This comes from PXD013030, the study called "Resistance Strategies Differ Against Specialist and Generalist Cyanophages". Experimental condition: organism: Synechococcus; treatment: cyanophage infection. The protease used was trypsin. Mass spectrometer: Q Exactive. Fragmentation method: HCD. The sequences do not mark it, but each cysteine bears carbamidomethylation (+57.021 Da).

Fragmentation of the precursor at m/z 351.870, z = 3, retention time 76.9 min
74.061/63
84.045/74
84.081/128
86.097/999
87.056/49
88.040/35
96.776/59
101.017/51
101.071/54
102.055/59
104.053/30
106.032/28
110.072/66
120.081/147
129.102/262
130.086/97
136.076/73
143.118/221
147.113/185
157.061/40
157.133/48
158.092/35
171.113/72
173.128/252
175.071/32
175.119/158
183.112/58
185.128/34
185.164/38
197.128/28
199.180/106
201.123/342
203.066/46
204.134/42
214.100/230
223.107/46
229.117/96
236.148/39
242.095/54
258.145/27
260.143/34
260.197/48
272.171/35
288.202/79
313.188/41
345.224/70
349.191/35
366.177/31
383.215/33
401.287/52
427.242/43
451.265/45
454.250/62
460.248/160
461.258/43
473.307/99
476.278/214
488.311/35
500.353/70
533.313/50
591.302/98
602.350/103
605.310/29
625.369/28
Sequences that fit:
- SLVEHEVIK	95%
PTMs: none; Stretches of unproven order: S1-L2, V3-E4, E6-V7
What each peak is: 86.097 is L/I immonium, 201.123 is b2, 129.102 is y1-H2O, 173.128 is a2, 147.113 is y1, 84.081 is K-NH3 immonium, 130.086 is y1-NH3, 84.045 is E-H2O immonium, 110.072 is H immonium, 74.061 is y1++, 454.250 is b8++, 102.055 is E immonium, 183.112 is b2-H2O, 260.197 is y2, 427.242 is y7++, 313.188 is y5++, 236.148 is y4-NH3++, 488.311 is y4, 366.177 is internal VEH, 625.369 is y5